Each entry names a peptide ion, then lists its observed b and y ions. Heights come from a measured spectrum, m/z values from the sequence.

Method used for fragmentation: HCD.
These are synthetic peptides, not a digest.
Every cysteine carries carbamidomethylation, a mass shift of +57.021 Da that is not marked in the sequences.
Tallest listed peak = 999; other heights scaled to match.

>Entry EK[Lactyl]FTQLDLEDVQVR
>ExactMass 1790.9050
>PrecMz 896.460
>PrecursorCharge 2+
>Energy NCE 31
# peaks
175.119;599 "y1"
274.187;142 "y2"
330.166;999 "b2"
402.246;314 "y3"
429.738;8 "y7 2+"
477.234;368 "b3"
501.314;387 "y4"
578.282;41 "b4"
616.341;276 "y5"
706.341;22 "b5"
745.384;298 "y6"
819.425;30 "b6"
831.938;15 "y13 2+"
858.468;414 "y7"
973.495;861 "y8"
1086.579;688 "y9"
1214.638;321 "y10"
1315.685;413 "y11"
1462.754;496 "y12"

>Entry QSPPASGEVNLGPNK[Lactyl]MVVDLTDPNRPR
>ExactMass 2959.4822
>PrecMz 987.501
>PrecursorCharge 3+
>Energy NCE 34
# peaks
175.119;191 "y1"
216.098;57 "b2"
272.172;87 "y2"
313.151;61 "b3"
320.188;999 "y5 2+"
410.203;34 "b4"
484.767;132 "y8 2+"
639.369;763 "y5"
912.475;38 "y15 2+"
940.986;173 "y16 2+"
968.527;151 "y8"
997.528;48 "y17 2+"
1104.084;59 "y19 2+"
1197.116;85 "y21 2+"
1240.632;134 "y22 2+"
1276.150;45 "y23 2+"
1324.677;196 "y24 2+"
1373.203;45 "y25 2+"

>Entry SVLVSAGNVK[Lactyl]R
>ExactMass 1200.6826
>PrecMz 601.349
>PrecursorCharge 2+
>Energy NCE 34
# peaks
175.119;147 "y1"
187.108;414 "b2"
300.192;347 "b3"
358.706;6 "y6 2+"
375.235;42 "y2"
399.260;26 "b4"
451.756;8 "y8 2+"
474.303;20 "y3"
588.346;30 "y4"
645.368;271 "y5"
716.405;218 "y6"
803.437;999 "y7"
902.505;368 "y8"
1015.589;195 "y9"

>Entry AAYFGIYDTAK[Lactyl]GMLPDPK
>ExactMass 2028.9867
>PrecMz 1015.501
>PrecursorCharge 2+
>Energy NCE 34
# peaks
143.081;44 "b2"
147.113;303 "y1"
244.166;999 "y2"
306.145;272 "b3"
359.193;175 "y3"
456.245;451 "y4"
510.235;154 "b5"
569.329;143 "y5"
623.319;35 "b6"
637.309;38 "b11 2+"
704.345;39 "y12 2+"
757.391;195 "y7"
957.507;51 "y8"
1028.544;49 "y9"
1129.592;125 "y10"
1244.619;97 "y11"
1407.682;246 "y12"
1577.788;58 "y14"

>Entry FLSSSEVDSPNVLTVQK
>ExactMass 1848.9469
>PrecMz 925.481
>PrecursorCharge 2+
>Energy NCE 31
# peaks
147.113;356 "y1"
261.160;999 "b2"
275.171;516 "y2"
348.192;241 "b3"
374.240;387 "y3"
435.224;96 "b4"
449.771;12 "y8 2+"
475.287;723 "y4"
522.256;84 "b5"
588.372;515 "y5"
651.298;183 "b6"
687.440;167 "y6"
795.404;28 "y15 2+"
801.483;8 "y7"
865.394;67 "b8"
898.536;621 "y8"
952.426;99 "b9"
985.568;351 "y9"
1100.595;700 "y10"
1163.521;10 "b11"
1199.663;313 "y11"
1262.590;132 "b12"
1415.738;139 "y13"
1476.722;28 "b14"
1502.770;141 "y14"
1589.802;185 "y15"

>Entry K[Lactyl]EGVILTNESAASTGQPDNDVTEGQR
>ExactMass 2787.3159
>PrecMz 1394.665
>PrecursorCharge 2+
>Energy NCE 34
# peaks
175.119;314 "y1"
330.166;533 "b2"
360.199;626 "y3"
387.187;619 "b3"
486.256;415 "b4"
590.289;303 "y5"
689.358;585 "y6"
918.428;620 "y8"
1130.507;999 "y10"
1315.587;214 "y12"
1503.667;176 "y14"

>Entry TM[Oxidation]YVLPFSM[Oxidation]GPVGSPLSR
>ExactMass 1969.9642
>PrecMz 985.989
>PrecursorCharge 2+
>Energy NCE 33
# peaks
175.119;395 "y1"
249.090;999 "b2"
412.154;939 "b3"
472.288;276 "y4"
511.222;432 "b4"
559.320;54 "y5"
616.341;188 "y6"
625.814;45 "y12 2+"
674.340;105 "y13 2+"
812.462;121 "y8"
869.484;228 "y9"
1016.519;70 "y10"
1103.551;61 "y11"
1347.673;530 "y13"
1460.757;122 "y14"

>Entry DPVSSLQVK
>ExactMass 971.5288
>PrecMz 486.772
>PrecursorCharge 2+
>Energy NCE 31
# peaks
147.113;123 "y1"
213.087;197 "b2"
244.166;32 "y4 2+"
246.181;107 "y2"
312.155;117 "b3"
374.240;61 "y3"
399.187;48 "b4"
429.258;135 "y8 2+"
487.324;999 "y4"
574.356;119 "y5"
661.388;524 "y6"
727.362;31 "b7"
760.456;215 "y7"

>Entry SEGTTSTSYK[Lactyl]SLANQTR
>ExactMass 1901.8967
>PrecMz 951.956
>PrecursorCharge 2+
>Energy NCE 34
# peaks
175.119;244 "y1"
217.082;415 "b2"
274.103;199 "b3"
276.167;165 "y2"
375.151;117 "b4"
404.225;164 "y3"
476.199;53 "b5"
518.268;390 "y4"
589.305;488 "y5"
702.389;342 "y6"
789.421;999 "y7"
989.537;828 "y8"
1152.601;498 "y9"
1239.633;886 "y10"
1340.680;517 "y11"
1427.713;554 "y12"
1528.760;344 "y13"
1686.829;70 "y15"

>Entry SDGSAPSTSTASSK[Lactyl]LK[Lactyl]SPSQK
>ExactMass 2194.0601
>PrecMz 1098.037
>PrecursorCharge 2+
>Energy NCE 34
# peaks
203.066;110 "b2"
260.088;107 "b3"
347.120;124 "b4"
362.203;184 "y3"
459.256;999 "y4"
546.288;779 "y5"
746.404;257 "y6"
859.488;237 "y7"
1233.668;249 "y10"
1449.670;194 "b15"

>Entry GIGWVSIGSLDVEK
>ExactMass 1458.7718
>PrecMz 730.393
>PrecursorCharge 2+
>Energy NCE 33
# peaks
147.113;999 "y1"
171.113;304 "b2"
228.134;719 "b3"
414.214;547 "b4"
513.282;257 "b5"
600.314;246 "b6"
713.398;335 "b7"

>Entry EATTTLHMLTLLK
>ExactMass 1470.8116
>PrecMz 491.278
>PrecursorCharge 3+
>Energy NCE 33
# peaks
147.113;663 "y1"
187.144;233 "y3 2+"
201.087;110 "b2"
260.197;376 "y2"
373.281;105 "y3"
428.260;999 "y7 2+"
474.329;229 "y4"
484.802;252 "y8 2+"
535.326;269 "y9 2+"
585.849;349 "y10 2+"
587.413;274 "y5"
636.373;125 "y11 2+"
718.453;613 "y6"
855.512;595 "y7"
968.596;112 "y8"
1069.644;88 "y9"